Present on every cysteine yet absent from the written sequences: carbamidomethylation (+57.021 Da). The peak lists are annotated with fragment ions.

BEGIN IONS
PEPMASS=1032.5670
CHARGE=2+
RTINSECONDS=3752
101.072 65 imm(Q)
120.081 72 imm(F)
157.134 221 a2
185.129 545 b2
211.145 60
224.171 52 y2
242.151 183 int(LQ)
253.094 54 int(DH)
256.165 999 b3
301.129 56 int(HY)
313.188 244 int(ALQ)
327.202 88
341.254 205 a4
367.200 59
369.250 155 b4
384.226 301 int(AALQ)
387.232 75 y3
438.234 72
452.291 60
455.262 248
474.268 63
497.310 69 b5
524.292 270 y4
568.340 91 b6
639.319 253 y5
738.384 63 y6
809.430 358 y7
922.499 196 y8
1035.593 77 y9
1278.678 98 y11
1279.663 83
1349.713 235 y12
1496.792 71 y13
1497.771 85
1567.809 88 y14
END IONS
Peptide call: IAALQAFADQLIAVDHYAK(+6.02) - very strong
Mods: a heavy SILAC label on K19 | Calculated mass: 2063.1147 Da | Precursor error: +2.3 ppm | Matched intensity: 86% | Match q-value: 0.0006 | Precursor neutral mass: 2063.119 Da | Order not shown by the fragments: I1-A2, D9-Q10, A18-K19

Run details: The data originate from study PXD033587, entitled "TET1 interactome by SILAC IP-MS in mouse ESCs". This sample is of Mus musculus origin. Sample details: material: embryonic stem cells; silac mix: Tet1 FLAG IP (light) vs empty vector IP (heavy). The protease used was trypsin. Spectra were recorded on LTQ Orbitrap Velos using HCD fragmentation.